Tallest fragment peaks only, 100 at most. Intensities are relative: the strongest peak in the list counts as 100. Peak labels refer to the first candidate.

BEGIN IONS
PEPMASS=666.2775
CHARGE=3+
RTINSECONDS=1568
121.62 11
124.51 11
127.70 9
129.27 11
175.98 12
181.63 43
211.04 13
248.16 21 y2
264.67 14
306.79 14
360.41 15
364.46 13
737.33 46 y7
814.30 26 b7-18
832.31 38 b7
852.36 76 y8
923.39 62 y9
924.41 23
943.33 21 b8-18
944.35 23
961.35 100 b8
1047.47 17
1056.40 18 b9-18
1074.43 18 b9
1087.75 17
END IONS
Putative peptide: ENSRDDDELADASDSETK
How sure: fairly confident
Modifications: none
Formula: C76H121N23O40
Monoisotopic mass: 1995.8141 Da
Intensity explained: 64%
Backbone bonds with an ion: 6 of 17
Precursor neutral mass: 1995.811 Da

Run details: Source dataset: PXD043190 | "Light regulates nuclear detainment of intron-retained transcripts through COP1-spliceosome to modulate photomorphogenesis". The sample was obtained from Arabidopsis thaliana. Sample conditions: genotype: DCS1 overexpression (YFP tag); treatment: immunoprecipitation bait DCS1 (YFP tag). Enzyme: trypsin. Instrument used: Orbitrap Fusion. Fragmentation used: HCD.